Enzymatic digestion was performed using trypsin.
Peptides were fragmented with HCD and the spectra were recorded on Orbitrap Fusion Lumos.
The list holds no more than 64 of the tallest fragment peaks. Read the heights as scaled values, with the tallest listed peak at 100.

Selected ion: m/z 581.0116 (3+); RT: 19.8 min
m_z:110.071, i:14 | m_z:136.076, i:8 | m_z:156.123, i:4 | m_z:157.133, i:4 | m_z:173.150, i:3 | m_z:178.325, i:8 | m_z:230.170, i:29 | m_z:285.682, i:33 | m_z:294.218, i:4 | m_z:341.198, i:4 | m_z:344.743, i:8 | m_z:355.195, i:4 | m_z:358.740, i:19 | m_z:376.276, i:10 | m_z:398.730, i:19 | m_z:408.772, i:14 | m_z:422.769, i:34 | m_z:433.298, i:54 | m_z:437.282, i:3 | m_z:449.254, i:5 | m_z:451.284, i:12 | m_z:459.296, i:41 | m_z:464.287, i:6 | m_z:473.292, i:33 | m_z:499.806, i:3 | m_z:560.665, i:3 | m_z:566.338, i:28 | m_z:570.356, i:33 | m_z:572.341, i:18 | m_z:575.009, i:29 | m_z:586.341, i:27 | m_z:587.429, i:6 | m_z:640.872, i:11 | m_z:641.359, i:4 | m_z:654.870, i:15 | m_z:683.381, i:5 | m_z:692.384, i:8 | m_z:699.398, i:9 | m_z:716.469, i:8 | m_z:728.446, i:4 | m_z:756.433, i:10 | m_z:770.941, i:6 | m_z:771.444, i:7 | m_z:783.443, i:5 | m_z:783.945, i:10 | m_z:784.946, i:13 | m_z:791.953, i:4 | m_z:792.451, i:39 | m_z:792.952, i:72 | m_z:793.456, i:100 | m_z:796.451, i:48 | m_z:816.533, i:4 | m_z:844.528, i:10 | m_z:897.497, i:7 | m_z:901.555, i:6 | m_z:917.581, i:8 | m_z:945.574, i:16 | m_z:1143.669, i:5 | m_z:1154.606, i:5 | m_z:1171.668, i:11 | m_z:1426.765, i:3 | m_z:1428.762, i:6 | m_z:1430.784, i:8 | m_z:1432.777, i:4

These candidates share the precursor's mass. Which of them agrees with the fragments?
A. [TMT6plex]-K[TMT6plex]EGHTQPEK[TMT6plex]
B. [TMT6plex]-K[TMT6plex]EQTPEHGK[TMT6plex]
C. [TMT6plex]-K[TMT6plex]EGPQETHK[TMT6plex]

B, i.e. [TMT6plex]-K[TMT6plex]EQTPEHGK[TMT6plex].

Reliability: 0.99
Assignments: 376.276 [y1 +K[TMT6plex]], 433.298 [y2 +G], 570.356 [y3 +H], 285.682 [y3 2+], 699.398 [y4 +E], 796.451 [y5 +P], 398.730 [y5 2+], 897.497 [y6 +T], 449.254 [y6 2+], 1154.606 [y8 +EQ], 587.429 [b1 +[TMT6plex]-K[TMT6plex]], 294.218 [b1 2+], 716.469 [b2 +E], 358.740 [b2 2+], 844.528 [b3 +Q], 422.769 [b3 2+], 945.574 [b4 +T], 473.292 [b4 2+], 1171.668 [b6 +PE], 586.341 [b6 2+], 654.870 [b7 2+ +H], 683.381 [b8 2+ +G], 341.198 [y4-H2O 2+], 464.287 [b4-H2O 2+], 816.533 [a3], 917.581 [a4], 575.009 [p-H2O 3+], 110.071 [H immonium], 230.170 [intact tag]